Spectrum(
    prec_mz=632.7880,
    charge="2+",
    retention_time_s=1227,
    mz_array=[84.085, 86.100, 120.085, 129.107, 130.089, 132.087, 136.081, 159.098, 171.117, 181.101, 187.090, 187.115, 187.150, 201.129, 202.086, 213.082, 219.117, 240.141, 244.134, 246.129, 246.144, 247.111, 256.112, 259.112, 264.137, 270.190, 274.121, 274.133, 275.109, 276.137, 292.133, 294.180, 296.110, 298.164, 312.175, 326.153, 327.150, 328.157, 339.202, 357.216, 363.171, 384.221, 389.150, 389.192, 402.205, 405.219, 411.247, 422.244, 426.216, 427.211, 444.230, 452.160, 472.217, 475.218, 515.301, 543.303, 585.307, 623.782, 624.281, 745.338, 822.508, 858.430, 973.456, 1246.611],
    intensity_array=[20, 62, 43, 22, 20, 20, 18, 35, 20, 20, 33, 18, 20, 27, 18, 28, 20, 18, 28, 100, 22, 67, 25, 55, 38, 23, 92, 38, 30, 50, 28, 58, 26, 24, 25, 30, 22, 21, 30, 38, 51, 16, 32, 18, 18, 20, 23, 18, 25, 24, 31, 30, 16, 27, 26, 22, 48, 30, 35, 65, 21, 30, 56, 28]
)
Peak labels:
294.180 y2
422.244 y3
585.307 y4
745.338 y5
858.430 y6
973.456 y7
292.133 b2
130.089 y1-NH3
405.219 y3-NH3
274.121 b2-H2O
275.109 b2-NH3
389.150 b3-H2O
264.137 a2
623.782 prec-H2O++
624.281 prec-NH3++
86.100 imm. L/I
120.085 imm. F
Interpretation: QYDIC(+57.02)YQFK
Conf.: 99%
PTMs: carbamidomethylation on C5 | Elemental formula: C58H81N13O17S | Intensity explained: 35%

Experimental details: The specimen is from Schistosoma haematobium. Recorded for this sample: run type: fraction series; strain: Egyptian strain; extract: OFFGEL fraction, trypsin digest; fraction: 10. Protease: trypsin. Tandem mass spectra were obtained on TripleTOF 5600.